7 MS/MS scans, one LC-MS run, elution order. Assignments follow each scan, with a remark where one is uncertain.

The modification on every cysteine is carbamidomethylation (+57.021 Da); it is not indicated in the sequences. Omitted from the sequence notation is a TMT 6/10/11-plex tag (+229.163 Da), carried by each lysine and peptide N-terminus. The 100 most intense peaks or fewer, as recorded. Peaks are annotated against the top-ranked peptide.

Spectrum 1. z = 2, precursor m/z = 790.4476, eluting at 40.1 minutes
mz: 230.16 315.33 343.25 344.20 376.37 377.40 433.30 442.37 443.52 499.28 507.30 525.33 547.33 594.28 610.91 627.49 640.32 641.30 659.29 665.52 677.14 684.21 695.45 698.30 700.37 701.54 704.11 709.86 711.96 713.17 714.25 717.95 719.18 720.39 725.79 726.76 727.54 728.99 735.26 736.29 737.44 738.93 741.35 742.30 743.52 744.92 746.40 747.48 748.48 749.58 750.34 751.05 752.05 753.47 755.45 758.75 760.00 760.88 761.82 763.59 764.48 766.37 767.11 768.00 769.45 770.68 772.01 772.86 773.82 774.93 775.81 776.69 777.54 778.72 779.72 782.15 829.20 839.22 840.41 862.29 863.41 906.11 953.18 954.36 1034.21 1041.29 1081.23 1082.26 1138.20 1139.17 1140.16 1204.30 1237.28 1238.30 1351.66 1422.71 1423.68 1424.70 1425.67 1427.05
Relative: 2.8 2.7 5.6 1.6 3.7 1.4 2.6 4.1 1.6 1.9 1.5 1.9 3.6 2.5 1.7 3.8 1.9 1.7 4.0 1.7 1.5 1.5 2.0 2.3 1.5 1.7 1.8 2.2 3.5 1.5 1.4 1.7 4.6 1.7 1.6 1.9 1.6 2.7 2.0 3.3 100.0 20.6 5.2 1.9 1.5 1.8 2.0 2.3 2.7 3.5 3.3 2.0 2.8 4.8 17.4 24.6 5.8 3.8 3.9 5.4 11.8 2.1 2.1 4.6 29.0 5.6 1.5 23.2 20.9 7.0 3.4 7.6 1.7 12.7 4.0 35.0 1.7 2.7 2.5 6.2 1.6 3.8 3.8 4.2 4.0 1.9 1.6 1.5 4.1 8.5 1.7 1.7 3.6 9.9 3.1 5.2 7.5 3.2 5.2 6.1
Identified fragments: 343.25: b1 | 741.35: b5 | 442.37: b2 | 627.49: b4 | 376.37: y1 | 315.33: a1 | 594.28: y3 | 695.45: y4 | 742.30: b5+i | 443.52: b2+i
Potential peptides:
1. IVGQNSGTSMK (confidence 90%)
Share of listed intensity explained: 6%

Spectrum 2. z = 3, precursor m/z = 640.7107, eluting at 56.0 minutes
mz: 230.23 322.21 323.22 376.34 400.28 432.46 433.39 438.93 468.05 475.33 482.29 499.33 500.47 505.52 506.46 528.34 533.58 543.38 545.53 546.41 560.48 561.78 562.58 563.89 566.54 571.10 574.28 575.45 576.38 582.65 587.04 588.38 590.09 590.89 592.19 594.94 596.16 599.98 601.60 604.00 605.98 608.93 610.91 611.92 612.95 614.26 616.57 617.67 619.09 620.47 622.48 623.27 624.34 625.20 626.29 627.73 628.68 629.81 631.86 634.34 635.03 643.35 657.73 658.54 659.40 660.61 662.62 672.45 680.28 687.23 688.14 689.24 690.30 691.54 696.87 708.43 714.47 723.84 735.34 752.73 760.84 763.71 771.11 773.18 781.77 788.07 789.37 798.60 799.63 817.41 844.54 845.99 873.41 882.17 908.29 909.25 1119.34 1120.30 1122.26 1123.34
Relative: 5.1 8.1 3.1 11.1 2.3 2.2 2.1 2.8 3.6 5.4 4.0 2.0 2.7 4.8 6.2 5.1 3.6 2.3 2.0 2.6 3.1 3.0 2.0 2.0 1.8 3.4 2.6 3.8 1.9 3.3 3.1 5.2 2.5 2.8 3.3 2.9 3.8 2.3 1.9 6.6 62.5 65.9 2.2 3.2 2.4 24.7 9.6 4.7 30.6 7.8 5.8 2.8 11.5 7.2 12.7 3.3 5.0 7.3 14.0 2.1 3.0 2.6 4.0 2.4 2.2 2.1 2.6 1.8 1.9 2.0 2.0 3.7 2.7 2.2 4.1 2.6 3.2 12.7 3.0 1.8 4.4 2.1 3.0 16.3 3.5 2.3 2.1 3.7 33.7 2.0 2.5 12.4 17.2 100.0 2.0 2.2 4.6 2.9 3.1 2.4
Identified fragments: 605.98: y3 | 773.18: b10^2 | 626.29: b4-17 | 376.34: y1 | 322.21: b4^2 | 528.34: b3 | 714.47: b5 | 643.35: b4 | 400.28: b2
Potential peptides:
1. GLQDAGWKTEK (confidence 99%)
Share of listed intensity explained: 17%

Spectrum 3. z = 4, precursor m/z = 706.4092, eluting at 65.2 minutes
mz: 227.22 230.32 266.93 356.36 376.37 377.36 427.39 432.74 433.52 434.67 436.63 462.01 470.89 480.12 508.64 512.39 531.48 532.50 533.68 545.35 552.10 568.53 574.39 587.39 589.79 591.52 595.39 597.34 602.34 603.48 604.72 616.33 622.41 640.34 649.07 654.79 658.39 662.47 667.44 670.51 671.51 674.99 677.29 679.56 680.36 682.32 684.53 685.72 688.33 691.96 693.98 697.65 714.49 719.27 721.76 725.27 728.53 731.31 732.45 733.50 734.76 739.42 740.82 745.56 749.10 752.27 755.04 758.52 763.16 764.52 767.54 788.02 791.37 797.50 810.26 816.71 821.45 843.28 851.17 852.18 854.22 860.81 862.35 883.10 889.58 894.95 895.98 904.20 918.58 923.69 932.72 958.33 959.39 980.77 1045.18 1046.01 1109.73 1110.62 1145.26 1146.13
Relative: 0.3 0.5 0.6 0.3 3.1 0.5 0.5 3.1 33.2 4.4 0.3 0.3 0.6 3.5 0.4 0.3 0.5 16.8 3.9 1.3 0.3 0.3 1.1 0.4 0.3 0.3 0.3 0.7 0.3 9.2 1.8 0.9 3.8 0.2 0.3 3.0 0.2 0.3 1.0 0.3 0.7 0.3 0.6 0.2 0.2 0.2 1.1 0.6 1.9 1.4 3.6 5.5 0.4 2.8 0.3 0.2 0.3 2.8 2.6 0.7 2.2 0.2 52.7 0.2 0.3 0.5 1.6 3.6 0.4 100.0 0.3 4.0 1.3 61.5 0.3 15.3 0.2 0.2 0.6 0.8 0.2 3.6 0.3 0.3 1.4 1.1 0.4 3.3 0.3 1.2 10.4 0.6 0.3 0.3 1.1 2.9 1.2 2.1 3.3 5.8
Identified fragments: 764.52: b15^3 | 797.50: b16^3 | 740.82: b14^3 | 433.52: y2 | 532.50: y3 | 932.72: b11^2 | 603.48: y4 | 697.65: b13^3 | 434.67: y2+i | 533.68: y3+i | 860.81: b9^2 | 480.12: y7^2 | 904.20: b10^2 | 376.37: y1 | 1046.01: b13^2 | 719.27: b6^2 | 377.36: y1+i
Potential peptides:
1. KFSKEEPVSSGPEEAVGK picked at isotope +1 (confidence 90%)
Share of listed intensity explained: 77%

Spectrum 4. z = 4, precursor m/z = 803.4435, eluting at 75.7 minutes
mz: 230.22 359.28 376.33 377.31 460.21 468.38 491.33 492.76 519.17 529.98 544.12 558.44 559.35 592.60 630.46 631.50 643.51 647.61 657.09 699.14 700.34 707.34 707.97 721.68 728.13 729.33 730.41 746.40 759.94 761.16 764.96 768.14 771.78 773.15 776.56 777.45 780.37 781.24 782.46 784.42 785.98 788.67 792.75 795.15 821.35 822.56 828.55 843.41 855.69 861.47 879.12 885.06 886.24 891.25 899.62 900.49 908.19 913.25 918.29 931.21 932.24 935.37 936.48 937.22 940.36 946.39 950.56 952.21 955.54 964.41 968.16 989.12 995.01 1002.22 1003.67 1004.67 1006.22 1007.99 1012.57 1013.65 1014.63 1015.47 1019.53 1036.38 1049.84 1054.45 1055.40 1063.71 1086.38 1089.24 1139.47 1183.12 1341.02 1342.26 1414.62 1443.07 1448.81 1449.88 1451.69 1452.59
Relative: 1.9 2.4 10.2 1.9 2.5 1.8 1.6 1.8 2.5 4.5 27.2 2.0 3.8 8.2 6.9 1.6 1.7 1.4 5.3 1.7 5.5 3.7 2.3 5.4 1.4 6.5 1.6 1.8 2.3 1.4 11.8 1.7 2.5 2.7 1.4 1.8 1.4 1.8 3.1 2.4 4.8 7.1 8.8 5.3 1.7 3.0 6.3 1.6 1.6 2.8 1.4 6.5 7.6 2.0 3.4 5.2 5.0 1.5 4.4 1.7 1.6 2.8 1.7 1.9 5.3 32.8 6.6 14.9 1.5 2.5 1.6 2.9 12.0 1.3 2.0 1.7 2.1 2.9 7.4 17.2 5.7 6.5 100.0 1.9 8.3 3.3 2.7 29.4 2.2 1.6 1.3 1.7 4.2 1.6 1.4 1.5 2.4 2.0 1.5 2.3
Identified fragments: nothing assigned
Potential peptides: no peptide assigned

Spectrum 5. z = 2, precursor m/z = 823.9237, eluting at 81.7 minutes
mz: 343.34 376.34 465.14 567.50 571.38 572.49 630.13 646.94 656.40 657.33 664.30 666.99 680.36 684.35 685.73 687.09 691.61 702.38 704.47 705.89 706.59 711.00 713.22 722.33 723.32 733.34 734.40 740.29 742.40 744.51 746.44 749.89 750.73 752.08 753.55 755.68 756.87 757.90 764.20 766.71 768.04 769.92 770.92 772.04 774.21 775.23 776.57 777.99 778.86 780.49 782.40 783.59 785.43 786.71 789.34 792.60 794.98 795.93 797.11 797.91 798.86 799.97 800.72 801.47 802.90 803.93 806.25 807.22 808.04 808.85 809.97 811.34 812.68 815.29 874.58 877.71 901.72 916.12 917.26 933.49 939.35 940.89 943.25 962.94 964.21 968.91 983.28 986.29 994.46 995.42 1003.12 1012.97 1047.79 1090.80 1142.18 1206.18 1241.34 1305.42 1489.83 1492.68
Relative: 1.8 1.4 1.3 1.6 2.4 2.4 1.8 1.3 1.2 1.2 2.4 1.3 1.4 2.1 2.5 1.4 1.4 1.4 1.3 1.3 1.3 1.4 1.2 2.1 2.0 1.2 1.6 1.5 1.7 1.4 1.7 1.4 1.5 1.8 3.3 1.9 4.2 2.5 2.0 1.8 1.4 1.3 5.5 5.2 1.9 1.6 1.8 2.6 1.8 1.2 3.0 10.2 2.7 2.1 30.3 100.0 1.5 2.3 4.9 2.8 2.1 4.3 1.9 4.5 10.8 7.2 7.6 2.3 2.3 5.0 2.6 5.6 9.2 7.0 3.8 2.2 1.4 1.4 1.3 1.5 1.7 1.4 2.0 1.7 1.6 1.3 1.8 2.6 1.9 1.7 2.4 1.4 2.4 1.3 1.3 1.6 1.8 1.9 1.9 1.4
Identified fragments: nothing assigned
Potential peptides: none found

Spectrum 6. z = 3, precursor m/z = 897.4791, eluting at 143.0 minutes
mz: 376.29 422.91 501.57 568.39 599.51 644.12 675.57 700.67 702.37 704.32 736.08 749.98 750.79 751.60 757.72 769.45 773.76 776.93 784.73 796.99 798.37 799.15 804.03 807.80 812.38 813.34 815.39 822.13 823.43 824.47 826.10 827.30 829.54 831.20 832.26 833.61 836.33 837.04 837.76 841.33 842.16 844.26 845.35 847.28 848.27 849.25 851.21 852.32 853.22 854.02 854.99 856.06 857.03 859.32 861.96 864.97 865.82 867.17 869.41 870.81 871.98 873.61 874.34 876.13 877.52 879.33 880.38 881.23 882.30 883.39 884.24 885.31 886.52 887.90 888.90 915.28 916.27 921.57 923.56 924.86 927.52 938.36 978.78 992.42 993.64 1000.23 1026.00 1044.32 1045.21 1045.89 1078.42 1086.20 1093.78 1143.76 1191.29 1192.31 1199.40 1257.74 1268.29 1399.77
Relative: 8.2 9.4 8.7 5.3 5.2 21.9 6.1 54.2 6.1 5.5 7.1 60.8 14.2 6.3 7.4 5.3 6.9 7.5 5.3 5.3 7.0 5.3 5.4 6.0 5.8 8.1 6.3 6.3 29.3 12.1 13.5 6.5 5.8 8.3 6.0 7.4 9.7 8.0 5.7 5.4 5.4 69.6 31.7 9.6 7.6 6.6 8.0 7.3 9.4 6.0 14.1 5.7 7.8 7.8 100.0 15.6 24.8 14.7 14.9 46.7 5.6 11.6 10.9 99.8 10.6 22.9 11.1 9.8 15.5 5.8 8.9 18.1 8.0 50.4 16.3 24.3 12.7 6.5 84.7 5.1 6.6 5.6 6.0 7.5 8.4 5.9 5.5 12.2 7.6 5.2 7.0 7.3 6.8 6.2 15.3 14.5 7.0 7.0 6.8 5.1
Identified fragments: nothing assigned
Potential peptides: no confident match

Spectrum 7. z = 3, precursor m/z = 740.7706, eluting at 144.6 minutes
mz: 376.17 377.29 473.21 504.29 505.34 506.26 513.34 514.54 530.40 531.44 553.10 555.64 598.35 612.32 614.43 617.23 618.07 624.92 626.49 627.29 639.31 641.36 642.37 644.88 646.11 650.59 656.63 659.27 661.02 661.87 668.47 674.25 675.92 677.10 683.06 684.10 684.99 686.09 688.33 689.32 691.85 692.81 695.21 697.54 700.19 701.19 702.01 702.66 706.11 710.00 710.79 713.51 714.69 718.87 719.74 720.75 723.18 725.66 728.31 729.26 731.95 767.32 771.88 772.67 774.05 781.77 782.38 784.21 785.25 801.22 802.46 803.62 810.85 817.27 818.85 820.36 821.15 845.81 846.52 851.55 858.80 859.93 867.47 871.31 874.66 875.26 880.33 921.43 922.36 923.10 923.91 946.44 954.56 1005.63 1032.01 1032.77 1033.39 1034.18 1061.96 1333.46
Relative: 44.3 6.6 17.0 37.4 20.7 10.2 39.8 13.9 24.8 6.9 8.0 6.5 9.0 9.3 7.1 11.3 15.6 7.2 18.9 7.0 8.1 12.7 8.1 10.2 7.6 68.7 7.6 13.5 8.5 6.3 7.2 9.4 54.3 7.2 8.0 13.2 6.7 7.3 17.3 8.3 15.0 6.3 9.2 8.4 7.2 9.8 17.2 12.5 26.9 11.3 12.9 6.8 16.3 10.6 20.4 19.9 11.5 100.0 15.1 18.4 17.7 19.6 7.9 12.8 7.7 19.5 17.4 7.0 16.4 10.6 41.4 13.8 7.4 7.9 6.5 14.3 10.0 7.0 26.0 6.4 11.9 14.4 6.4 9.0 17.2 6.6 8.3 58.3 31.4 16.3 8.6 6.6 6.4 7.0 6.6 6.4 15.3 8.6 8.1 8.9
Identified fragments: 650.59: y9^2 | 921.43: b7 | 376.17: y1 | 802.46: b13^2 or b6-18 | 513.34: b3 | 504.29: y2 | 922.36: b7+i | 767.32: b12^2 | 688.33: y4 | 473.21: y6^2 | 923.10: b15^2 | 514.54: b3+i | 617.23: y3 | 817.27: y5 | 377.29: y1+i
Potential peptides:
1. LGLPPLTPEQQEALQK (confidence 95%)
Share of listed intensity explained: 29%

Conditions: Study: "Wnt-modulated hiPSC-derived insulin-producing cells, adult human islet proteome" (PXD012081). organism=Homo sapiens. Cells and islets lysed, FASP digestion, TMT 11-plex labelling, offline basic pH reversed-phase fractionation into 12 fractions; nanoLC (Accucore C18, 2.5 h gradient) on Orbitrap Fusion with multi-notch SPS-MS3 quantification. Sample details: run type: fraction series; material: hiPSC-derived pancreatic endocrine cells and adult pancreatic islets (mixed in TMT pool); extract: basic pH reversed-phase peptide fraction. Protease: trypsin. Fragmentation: CID; instrument: Orbitrap Fusion. The fragment scans are low resolution (about ±0.5 m/z).